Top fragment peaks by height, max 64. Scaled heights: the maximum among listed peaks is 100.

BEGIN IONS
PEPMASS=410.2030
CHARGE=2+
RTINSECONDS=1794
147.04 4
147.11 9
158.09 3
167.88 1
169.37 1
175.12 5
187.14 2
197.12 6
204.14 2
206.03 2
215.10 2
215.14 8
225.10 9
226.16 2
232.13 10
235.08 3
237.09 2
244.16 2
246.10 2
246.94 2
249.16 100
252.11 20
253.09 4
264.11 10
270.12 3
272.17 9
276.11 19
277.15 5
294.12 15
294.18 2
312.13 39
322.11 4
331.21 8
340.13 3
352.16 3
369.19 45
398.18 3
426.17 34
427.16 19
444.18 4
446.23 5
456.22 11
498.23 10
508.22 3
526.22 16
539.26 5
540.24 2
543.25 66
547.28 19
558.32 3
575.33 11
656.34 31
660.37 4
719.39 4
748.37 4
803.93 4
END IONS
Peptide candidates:
#1 YISSHNV: 99%
Mods: none | Chemical formula: C36H54N10O12 | Calculated mass: 818.3923 Da | Precursor mass error: -1.0 ppm | Precursor neutral mass: 818.391 Da | Residues the ladder does not order: N6-V7
Fragment matches: 249.16 -> a2 | 543.25 -> y5 | 369.19 -> y3 | 312.13 -> internal SSH | 426.17 -> internal SSHN | 656.34 -> y6 | 252.11 -> internal HN | 526.22 -> y5-NH3 | 294.12 -> internal SSH-H2O | 456.22 -> y4 | 232.13 -> y2 | 225.10 -> internal SH | 277.15 -> b2 | 352.16 -> y3-NH3 | 215.10 -> y2-NH3

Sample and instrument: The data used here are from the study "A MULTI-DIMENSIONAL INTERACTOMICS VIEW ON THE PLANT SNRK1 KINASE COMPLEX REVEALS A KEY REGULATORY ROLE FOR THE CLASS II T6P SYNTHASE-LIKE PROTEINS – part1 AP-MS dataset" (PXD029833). Organism of origin: Arabidopsis thaliana. GSrhino tag affinity purification on IgG magnetic beads from total protein extracts (some with DSP cross-linking or digitonin, or TAP), on-bead or in-solution Trypsin/Lys-C digestion, label-free LC-MS/MS on LTQ Orbitrap Velos or Q Exactive. Digested with trypsin.